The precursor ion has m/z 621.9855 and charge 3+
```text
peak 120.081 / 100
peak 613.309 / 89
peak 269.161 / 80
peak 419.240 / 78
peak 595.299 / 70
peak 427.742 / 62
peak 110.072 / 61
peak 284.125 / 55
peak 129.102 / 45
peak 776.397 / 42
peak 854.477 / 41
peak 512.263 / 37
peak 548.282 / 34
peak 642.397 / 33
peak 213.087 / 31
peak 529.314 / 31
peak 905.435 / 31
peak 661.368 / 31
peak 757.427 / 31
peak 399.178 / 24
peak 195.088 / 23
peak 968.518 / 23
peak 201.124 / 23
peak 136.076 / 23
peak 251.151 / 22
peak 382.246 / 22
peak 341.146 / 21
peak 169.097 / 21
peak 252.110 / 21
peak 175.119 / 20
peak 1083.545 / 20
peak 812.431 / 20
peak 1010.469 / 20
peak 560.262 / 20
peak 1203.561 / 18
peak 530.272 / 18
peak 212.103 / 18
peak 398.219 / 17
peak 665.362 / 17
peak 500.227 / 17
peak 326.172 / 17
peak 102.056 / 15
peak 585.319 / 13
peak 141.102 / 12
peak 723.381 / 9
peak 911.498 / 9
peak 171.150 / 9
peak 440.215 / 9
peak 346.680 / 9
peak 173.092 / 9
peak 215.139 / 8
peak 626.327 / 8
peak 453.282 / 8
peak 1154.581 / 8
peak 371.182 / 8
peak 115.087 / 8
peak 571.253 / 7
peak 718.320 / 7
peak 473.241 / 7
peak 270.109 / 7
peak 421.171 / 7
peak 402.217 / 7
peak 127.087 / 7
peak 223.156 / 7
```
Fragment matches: 269.161: y2 +HI, 382.246: y3 +L, 529.314: y4 +F, 642.397: y5 +I, 757.427: y6 +D, 854.477: y7 +P, 427.742: y7^2, 911.498: y8 +G, 968.518: y9 +G, 1083.545: y10 +D, 1154.581: y11 +A, 626.327: y12^2 +P, 195.088: b2 +GH, 252.110: b3 +G, 399.178: b4 +F, 512.263: b5 +I, 613.309: b6 +T, 1010.469: b11, 251.151: y2-H2O, 595.299: b6-H2O, 346.680: b7-H2O^2, 371.182: a4, 585.319: a6, 141.102: int(PA-CO), 169.097: int(PA), 212.103: int(GGP), 213.087: int(PD), 215.139: int(IT), 270.109: int(GPD), 284.125: int(PAD), 326.172: int(PDI), 341.146: int(PADG), 398.219: int(FLH), 473.241: int(PDIF), 723.381: int(PDIFLH), 110.072: Imm-H, 120.081: Imm-F
Putative peptide: GHGFITPADGGPDIFLHI
Match probability: 99%
Modifications: none; Elemental formula: C87H126N22O24; Matched intensity: 67%; Protein match: Calcium-regulated heat-stable protein 1 (CARHSP1, Q9Y2V2); Residues: 75-92

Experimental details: Material from Homo sapiens was analysed. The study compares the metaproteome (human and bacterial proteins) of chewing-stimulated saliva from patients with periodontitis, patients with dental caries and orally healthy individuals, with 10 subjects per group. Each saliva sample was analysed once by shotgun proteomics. Sample details: material: stimulated saliva; extract: LysC and trypsin digest; method: nano-LC C18 reversed phase, Q Exactive HF, top12 DDA HCD. Fragmentation = HCD.